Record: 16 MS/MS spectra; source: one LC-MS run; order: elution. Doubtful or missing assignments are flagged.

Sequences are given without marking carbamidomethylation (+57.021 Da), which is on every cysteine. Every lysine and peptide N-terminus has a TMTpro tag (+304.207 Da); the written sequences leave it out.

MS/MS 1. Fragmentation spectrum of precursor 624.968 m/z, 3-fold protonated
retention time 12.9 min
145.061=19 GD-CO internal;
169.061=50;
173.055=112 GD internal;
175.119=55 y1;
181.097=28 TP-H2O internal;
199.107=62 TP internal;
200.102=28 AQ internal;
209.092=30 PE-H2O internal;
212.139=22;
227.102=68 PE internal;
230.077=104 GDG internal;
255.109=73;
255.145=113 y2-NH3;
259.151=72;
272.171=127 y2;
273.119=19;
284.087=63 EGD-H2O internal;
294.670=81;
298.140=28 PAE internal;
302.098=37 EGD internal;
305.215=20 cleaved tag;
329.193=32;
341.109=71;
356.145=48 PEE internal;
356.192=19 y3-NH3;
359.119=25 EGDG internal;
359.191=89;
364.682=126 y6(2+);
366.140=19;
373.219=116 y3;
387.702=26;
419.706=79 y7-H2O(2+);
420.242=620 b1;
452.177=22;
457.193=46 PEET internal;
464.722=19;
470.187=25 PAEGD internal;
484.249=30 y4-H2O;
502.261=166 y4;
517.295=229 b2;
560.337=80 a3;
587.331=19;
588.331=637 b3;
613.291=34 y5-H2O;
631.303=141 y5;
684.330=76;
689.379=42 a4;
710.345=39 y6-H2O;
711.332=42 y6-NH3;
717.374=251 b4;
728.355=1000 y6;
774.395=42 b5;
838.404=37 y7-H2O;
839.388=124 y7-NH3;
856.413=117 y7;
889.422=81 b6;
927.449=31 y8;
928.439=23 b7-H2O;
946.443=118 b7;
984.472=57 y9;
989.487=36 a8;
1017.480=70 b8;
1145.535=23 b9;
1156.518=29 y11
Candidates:
1. DPAEGDGAQPEETPR, probability 99%
Calculated mass: 1871.8822 Da
Source protein: Neutral alpha-glucosidase AB (GANAB, Q14697)
Order not shown by the fragments: none

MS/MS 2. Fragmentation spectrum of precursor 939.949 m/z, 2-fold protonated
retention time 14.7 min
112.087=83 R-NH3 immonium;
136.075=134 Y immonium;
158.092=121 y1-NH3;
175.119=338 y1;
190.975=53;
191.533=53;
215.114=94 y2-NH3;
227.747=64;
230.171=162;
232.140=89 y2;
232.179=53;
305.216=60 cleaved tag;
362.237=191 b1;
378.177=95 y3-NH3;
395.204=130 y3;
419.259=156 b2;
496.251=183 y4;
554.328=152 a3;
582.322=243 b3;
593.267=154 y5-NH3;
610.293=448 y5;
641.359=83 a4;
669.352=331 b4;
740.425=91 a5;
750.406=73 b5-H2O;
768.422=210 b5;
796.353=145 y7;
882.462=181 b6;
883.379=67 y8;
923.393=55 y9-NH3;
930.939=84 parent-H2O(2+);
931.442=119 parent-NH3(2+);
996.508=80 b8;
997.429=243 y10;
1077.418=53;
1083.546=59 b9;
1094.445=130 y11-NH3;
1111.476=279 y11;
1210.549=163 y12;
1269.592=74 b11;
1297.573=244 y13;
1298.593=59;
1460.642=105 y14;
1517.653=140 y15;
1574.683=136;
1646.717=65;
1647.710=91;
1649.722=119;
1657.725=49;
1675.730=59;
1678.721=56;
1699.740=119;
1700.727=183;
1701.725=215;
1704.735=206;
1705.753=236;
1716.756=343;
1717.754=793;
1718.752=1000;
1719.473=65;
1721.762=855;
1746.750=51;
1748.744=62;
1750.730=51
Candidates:
1. GGYSVNGGSGENTYGR, probability 99%
Calculated mass: 1877.8829 Da
Order not shown by the fragments: G10-E11

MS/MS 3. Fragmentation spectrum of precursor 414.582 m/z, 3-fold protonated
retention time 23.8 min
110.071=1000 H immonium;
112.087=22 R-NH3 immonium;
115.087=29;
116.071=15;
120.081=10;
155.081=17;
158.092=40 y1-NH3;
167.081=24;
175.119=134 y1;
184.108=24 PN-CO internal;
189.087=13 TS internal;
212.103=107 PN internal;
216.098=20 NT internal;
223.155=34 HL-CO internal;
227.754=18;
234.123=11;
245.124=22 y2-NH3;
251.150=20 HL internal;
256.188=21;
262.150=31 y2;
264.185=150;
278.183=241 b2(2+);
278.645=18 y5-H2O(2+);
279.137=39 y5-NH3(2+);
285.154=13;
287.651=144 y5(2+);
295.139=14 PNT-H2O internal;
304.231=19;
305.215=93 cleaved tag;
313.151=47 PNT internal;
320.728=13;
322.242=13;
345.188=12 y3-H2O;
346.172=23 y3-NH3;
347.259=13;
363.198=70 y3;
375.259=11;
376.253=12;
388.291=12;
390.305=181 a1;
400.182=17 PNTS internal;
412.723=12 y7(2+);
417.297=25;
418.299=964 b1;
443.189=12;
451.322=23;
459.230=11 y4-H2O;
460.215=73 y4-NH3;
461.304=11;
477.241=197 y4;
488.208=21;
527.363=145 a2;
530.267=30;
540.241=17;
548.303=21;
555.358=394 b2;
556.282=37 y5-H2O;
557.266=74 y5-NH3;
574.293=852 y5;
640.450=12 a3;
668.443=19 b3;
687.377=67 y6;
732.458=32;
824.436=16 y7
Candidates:
1. LHLPNTSR, probability 99%
Calculated mass: 1240.7213 Da
Source protein: Limb region 1 protein homolog (LMBR1, Q8WVP7)
Order not shown by the fragments: none

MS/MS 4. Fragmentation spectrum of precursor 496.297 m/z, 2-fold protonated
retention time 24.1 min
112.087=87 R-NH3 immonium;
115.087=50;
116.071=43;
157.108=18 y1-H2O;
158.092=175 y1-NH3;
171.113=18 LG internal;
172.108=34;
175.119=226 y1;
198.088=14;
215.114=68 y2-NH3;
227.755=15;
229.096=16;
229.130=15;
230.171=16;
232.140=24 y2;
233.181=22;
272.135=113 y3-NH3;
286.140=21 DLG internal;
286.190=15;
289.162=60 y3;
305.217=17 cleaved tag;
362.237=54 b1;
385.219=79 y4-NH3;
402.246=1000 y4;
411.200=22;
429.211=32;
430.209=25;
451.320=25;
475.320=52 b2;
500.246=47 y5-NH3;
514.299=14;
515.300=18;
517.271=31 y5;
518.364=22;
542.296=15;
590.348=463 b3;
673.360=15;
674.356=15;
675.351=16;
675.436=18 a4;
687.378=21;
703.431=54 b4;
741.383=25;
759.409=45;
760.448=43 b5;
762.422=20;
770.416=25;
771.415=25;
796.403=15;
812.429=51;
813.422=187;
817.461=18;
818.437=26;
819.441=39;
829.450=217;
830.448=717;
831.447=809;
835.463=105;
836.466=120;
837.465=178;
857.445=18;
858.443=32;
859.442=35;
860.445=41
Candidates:
1. GLDLGGR, probability 99%
Calculated mass: 990.5783 Da
Source protein: Neuroblast differentiation-associated protein AHNAK (AHNAK, Q09666)
Order not shown by the fragments: none

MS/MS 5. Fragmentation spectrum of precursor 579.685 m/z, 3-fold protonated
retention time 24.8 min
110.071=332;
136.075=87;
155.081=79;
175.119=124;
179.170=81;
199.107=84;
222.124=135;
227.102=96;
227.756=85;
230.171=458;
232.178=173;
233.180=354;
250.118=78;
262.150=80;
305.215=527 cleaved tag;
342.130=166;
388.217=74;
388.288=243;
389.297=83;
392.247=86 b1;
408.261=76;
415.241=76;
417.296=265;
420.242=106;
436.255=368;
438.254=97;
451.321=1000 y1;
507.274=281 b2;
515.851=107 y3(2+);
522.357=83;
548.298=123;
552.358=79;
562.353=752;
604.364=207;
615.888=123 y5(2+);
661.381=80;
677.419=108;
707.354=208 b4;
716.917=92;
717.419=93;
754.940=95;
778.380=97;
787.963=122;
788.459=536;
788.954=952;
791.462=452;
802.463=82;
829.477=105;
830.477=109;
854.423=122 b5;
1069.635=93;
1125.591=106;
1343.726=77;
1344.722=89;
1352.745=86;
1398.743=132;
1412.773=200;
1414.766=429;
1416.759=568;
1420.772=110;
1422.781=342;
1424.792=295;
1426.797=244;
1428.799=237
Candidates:
1. SDAEFKK, probability 90%
Calculated mass: 1736.0290 Da
Source protein: Ligand-dependent nuclear receptor-interacting factor 1 (LRIF1, Q5T3J3)
Order not shown by the fragments: A3-E4

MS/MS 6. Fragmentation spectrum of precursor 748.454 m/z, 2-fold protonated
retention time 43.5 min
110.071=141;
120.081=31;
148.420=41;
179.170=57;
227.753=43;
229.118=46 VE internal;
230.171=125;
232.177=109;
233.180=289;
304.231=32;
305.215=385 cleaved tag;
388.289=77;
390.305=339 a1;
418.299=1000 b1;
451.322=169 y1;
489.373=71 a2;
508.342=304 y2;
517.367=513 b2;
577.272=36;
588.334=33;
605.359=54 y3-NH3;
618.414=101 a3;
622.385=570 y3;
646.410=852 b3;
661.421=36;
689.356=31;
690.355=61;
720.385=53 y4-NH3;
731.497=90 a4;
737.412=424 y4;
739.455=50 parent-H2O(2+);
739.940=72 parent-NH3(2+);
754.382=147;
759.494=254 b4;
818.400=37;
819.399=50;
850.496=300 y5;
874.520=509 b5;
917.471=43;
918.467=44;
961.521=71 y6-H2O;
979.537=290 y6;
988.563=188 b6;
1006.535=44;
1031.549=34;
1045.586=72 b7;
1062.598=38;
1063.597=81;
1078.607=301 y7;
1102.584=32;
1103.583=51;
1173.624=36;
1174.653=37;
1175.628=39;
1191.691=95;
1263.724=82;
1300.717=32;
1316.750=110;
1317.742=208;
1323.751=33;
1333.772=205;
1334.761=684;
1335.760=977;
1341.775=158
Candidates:
1. LVEIDNGK, probability 99%
Calculated mass: 1494.8903 Da
Source protein: Prelamin-A/C (LMNA, P02545)
Order not shown by the fragments: none

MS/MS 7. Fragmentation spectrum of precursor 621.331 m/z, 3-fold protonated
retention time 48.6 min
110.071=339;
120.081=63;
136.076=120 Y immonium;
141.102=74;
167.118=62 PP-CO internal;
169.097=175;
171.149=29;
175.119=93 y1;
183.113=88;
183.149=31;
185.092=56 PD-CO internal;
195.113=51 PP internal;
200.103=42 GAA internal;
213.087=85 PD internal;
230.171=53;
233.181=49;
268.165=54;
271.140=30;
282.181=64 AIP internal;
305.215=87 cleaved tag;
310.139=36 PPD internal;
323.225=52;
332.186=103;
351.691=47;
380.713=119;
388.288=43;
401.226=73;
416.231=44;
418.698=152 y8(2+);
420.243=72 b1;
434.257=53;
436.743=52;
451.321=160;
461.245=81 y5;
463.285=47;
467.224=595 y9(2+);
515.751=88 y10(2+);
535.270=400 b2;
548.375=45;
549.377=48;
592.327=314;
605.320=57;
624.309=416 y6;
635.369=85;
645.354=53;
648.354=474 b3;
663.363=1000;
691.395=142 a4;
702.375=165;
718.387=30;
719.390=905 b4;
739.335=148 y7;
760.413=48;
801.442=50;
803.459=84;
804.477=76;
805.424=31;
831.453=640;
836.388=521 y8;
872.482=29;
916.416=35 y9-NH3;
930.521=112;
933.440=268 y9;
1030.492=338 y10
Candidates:
1. DDLAIPPPDYGAASR, probability 90%
Calculated mass: 1860.9542 Da
Source protein: BAR/IMD domain-containing adapter protein 2 (BAIAP2, Q9UQB8)
Order not shown by the fragments: G11-S14

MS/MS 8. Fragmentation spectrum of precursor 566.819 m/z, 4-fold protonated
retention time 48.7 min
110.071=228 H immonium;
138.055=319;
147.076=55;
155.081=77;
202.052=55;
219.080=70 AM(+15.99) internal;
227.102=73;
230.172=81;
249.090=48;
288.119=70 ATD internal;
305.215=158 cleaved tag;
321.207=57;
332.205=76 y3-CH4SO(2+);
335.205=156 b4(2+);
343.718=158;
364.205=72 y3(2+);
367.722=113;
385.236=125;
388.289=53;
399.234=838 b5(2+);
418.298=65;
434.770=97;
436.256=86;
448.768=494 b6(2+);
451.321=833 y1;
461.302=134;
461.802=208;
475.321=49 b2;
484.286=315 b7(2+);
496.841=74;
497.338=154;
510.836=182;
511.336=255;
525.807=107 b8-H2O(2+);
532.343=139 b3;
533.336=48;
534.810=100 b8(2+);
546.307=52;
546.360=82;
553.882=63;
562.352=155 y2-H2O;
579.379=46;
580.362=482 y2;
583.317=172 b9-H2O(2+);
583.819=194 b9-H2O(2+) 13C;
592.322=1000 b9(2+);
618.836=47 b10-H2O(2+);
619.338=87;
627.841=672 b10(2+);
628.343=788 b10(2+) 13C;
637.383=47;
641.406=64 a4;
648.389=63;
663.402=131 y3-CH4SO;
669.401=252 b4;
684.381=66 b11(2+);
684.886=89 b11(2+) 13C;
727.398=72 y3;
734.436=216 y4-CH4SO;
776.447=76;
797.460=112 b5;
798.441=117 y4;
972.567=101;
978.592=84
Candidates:
1. GLGHQVATDALVAM(+15.99)EK, probability 99%
Calculated mass: 2263.2491 Da
Source protein: RNA-splicing ligase RtcB homolog (RTCB, Q9Y3I0)
Order not shown by the fragments: G1-L2

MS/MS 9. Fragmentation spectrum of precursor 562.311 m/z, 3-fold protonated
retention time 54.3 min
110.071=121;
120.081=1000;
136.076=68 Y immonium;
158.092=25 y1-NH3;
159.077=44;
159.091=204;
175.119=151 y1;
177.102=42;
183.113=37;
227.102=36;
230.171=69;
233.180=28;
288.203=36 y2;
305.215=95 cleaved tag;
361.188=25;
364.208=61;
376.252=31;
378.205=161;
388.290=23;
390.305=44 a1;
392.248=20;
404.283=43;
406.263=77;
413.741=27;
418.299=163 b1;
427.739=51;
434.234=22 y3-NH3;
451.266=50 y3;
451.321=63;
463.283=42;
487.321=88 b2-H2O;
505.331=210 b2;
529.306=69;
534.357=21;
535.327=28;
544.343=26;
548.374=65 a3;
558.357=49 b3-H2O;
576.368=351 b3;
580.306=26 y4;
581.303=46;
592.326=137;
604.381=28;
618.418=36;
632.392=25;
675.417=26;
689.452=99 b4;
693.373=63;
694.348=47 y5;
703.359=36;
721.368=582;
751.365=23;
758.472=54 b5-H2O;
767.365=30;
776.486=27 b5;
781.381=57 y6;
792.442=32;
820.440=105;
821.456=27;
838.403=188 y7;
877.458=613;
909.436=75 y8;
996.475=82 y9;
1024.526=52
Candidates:
1. LSALSAGSNEYLR, probability 99%
Calculated mass: 1683.9116 Da
Source protein: Mitogen-activated protein kinase kinase kinase 5 (MAP3K5, Q99683)
Order not shown by the fragments: none

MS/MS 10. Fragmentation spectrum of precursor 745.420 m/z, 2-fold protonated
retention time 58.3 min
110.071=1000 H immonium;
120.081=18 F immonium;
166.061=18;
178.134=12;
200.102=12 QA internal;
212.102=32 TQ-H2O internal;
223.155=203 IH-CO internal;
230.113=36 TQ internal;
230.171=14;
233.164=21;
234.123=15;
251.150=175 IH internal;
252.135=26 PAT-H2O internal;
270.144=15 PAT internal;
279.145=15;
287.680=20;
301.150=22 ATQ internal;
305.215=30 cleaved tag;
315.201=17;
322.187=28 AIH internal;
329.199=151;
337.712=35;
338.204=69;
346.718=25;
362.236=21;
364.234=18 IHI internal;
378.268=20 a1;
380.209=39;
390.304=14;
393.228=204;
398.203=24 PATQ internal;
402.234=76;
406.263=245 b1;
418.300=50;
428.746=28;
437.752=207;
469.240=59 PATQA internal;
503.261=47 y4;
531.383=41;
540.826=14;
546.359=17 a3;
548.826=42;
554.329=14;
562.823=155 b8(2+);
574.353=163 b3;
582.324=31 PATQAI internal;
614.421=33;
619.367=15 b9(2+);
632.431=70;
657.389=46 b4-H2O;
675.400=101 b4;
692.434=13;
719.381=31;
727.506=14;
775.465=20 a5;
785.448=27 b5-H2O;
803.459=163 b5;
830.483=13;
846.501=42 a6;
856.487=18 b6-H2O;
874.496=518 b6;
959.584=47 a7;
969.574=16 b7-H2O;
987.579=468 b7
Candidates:
1. TPATQAIHIFS, probability 99%
Calculated mass: 1488.8261 Da
Source protein: RNA-binding protein MEX3D (MEX3D, Q86XN8)
Order not shown by the fragments: P2-A3, F10-S11

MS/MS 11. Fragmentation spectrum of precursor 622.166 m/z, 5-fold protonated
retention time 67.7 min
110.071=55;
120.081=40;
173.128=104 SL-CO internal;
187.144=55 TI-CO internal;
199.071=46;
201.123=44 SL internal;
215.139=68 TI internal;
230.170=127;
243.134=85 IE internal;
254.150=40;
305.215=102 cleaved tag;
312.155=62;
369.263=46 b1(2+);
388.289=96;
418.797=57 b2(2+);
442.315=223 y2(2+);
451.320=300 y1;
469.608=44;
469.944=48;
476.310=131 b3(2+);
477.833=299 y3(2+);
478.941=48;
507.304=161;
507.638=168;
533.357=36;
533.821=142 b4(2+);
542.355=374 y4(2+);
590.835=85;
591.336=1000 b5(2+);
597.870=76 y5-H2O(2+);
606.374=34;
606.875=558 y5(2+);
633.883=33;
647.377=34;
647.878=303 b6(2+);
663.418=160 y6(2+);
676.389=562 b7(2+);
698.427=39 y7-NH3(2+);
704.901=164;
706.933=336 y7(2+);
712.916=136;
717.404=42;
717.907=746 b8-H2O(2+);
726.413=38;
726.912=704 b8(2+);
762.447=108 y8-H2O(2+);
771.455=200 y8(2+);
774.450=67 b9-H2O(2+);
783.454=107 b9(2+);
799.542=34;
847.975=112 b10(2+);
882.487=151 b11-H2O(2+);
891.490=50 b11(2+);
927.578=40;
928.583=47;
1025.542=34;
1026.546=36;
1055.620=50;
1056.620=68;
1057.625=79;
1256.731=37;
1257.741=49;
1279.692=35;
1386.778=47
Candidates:
1. KVDDDLGTIESLEEAKK, probability 99%
Calculated mass: 3105.7915 Da
Source protein: Myosin-10 (MYH10, P35580)
Order not shown by the fragments: none

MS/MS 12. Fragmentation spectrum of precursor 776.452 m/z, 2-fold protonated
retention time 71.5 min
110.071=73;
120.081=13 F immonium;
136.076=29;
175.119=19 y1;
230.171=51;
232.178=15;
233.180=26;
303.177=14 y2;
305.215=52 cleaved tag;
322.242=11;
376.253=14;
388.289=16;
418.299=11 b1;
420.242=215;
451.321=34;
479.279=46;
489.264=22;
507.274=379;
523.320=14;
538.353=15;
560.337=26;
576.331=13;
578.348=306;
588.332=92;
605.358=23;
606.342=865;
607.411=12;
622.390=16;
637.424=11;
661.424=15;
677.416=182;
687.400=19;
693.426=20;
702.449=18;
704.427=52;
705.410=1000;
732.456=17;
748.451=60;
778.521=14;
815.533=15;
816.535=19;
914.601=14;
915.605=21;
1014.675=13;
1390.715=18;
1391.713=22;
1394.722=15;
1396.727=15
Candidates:
1. LNALGFSLEQR, probability 50%

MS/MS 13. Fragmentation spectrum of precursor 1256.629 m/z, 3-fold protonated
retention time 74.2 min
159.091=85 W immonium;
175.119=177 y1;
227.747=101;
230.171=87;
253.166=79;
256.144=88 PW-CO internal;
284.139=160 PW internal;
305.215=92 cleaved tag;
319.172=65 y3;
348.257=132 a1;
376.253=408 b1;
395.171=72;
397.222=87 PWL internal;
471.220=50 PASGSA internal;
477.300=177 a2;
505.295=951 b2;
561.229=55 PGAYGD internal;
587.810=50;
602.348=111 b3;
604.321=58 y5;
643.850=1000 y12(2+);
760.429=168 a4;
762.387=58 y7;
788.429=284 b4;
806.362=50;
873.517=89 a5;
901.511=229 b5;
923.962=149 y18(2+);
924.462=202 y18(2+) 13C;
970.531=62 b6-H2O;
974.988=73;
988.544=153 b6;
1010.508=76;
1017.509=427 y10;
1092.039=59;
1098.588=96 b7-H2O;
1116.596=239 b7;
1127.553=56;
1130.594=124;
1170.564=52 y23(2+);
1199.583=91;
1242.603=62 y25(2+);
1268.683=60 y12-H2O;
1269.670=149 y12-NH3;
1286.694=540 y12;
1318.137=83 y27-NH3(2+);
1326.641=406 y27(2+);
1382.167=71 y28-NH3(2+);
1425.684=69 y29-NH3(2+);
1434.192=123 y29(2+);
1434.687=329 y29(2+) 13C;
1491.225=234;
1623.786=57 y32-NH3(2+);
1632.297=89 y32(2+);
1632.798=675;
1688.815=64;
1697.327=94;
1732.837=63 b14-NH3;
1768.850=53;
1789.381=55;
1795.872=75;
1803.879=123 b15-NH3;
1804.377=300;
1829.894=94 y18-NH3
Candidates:
1. AEPWLSQPASGSAYATPGAYGDIRPSAASWVGSR, probability 90%
Calculated mass: 3766.8664 Da
Source protein: LEM domain-containing protein 2 (LEMD2, Q8NC56)
Order not shown by the fragments: P8-A9, S10-G11, S12-T16, P17-D22, I23-R24, P25-A27, A28-S29, W30-V31, G32-S33

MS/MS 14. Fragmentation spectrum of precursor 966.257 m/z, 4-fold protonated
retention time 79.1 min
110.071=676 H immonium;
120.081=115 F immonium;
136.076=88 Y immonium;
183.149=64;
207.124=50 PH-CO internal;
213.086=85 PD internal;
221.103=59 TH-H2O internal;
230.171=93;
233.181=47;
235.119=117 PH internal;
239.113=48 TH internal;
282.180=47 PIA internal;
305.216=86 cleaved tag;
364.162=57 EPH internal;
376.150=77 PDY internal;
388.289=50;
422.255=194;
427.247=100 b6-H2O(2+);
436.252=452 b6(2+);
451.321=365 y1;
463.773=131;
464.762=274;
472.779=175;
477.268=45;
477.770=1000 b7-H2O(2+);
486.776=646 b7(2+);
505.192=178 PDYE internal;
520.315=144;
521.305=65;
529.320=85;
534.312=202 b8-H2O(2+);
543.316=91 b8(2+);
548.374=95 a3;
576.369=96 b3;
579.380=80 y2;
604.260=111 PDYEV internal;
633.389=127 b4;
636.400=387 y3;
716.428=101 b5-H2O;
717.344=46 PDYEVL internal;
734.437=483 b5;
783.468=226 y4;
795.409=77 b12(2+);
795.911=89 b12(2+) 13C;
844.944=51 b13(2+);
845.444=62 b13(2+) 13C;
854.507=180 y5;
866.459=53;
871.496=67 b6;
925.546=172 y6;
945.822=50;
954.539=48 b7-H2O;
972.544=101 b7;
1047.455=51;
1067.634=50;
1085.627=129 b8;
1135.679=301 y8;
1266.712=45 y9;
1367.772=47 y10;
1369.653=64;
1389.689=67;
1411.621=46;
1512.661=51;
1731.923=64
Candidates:
1. TGLGTHTIPDYEVLSNEPHETMPIAAFGQK, probability 99%
Calculated mass: 3860.9904 Da
Source protein: Protein lin-9 homolog (LIN9, Q5TKA1)
Order not shown by the fragments: T1-L3, P9-E12, L14-E20, P23-I24

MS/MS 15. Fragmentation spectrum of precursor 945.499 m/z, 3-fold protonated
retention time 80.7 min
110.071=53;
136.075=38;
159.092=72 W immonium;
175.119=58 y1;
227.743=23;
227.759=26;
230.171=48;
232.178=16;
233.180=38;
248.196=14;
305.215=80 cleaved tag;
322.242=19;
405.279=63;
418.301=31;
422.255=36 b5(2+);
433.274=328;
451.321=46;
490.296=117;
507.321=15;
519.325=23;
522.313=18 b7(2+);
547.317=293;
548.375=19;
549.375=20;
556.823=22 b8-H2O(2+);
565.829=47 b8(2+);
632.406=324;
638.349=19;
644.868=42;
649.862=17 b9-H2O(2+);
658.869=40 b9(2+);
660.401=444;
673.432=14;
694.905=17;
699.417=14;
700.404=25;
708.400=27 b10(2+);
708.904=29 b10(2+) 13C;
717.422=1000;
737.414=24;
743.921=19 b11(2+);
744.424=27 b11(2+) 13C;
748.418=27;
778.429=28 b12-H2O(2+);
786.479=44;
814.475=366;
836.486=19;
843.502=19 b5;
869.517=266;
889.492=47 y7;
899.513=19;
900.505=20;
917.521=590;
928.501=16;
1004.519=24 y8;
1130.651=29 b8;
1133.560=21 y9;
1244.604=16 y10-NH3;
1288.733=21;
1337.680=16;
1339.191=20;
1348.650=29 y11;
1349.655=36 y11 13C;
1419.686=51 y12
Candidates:
1. RPLGDSLSWVASQEDTNCILLR, probability 90%
Calculated mass: 2833.4717 Da
Source protein: Protein Mis18-alpha (MIS18A, Q9NYP9)
Order not shown by the fragments: R1-D5, S6-L7, S12-Q13, T16-L21

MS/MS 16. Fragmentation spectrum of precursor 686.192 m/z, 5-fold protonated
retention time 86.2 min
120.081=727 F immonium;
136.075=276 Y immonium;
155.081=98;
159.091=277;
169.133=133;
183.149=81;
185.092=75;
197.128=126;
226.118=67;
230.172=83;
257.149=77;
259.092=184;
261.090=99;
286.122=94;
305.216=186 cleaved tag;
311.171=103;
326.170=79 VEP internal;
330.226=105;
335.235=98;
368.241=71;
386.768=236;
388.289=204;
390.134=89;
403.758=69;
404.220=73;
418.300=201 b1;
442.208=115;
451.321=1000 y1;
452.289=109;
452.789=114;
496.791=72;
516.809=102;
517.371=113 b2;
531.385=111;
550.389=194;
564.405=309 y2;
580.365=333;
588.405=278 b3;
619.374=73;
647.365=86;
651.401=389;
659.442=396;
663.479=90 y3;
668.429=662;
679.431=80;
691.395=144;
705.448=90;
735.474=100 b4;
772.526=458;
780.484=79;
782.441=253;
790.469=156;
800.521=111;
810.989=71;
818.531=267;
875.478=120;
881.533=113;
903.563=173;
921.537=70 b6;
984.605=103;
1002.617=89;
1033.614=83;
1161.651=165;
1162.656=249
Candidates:
1. IVAFADAAVEPIDFPIAPVYAASMVLK, probability 90%
Calculated mass: 3425.9170 Da
Source protein: Acetyl-CoA acetyltransferase, mitochondrial (ACAT1, P24752)
Order not shown by the fragments: A5-D6, A7-M24

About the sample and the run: Material from Homo sapiens was analysed. The digestion used trypsin. Fragmentation method: HCD.